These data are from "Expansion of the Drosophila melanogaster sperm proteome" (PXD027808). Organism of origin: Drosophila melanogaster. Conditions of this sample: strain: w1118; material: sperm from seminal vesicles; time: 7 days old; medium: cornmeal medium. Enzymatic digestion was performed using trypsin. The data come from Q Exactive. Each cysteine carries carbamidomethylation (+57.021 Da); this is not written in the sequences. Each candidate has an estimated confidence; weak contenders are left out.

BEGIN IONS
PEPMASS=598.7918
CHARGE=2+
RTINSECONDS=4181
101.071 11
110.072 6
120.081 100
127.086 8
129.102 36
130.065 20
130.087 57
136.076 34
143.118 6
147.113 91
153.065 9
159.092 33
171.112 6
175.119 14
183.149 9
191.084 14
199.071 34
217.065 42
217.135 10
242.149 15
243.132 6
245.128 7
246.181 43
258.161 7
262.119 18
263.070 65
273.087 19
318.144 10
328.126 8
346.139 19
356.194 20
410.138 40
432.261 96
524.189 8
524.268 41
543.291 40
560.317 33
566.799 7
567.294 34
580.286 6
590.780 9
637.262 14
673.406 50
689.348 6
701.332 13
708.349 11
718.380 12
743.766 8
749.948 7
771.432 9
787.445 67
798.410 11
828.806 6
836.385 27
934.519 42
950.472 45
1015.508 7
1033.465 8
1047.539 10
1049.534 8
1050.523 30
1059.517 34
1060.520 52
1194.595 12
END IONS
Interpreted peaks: 147.113: y1, 246.181: y2, 432.261: y3, 560.317: y4, 673.406: y5, 787.445: y6, 934.519: y7, 1049.534: y8, 263.070: b2, 410.138: b3, 524.189: b4, 637.262: b5, 129.102: y1-H2O, 130.087: y1-NH3, 543.291: y4-NH3, 199.071: b2-CH4SO, 346.139: b3-CH4SO, 242.149: LQ internal, 262.119: FN internal, 356.194: NLQ internal, 101.071: imm(Q), 120.081: imm(F), 159.092: imm(W)
Shortlist:
1) M[Oxidation]DFNLQWVK (confidence 99%)
Mods: oxidation on M1
Theoretical neutral mass: 1195.5696 Da
Precursor error: -0.4 ppm
Cleavages seen: 8 of 8
Protein: LP03867p (Dmel\CG3517, Q9VDW9)
Location: 281-289
Organism: Drosophila melanogaster